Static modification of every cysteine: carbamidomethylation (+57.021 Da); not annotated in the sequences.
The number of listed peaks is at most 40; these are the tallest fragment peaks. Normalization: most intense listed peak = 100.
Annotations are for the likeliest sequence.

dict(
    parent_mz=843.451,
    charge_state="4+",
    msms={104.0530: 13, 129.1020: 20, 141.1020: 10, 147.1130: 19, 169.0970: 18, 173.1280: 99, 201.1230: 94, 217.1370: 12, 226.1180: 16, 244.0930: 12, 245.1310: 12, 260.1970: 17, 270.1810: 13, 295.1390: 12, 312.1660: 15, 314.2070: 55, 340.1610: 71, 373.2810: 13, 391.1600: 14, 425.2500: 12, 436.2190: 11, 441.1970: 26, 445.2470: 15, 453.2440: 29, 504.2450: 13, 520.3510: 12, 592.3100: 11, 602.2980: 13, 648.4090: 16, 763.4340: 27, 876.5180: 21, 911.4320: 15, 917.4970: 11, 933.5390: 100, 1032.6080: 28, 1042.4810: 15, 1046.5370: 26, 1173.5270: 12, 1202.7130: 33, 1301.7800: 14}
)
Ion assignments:
147.1130	y1
260.1970	y2
373.2810	y3
520.3510	y4
648.4090	y5
763.4340	y6
876.5180	y7
933.5390	y8
1032.6080	y9
1202.7130	y11
1301.7800	y12
201.1230	b2
314.2070	b3
445.2470	b4
917.4970	b9
1046.5370	b10
129.1020	y1-H2O
173.1280	a2
141.1020	internal-PA-CO
169.0970	internal-PA
217.1370	internal-LM-CO
226.1180	internal-PAG
244.0930	internal-DQ
245.1310	internal-LM
270.1810	internal-IVG
340.1610	internal-PAGN
391.1600	internal-DQF
441.1970	internal-PIDD
453.2440	internal-PAGNI
504.2450	internal-IDQF
104.0530	imm. M
ID: TVLMMGGKVEPIDDMPAGNIVGLVGIDQFLLK
Estimated probability: 99%
Modified residues: none
Elemental formula: C151H252N36O44S3
Monoisotopic mass: 3369.7750 Da
Bond coverage: 16 of 31
Source protein: Elongation factor 2 (cot-3, Q96X45)
Organism: Neurospora crassa

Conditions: The sample was obtained from Neurospora crassa. Recorded for this sample: strain: FGSC 2489; genotype: wild type; medium: Vogel's salts, pre-grown on 2% sucrose; treatment: glucomannodextrins; dose: 2 mM; time: 2 minute. Protease: trypsin. Data acquired on Q Exactive.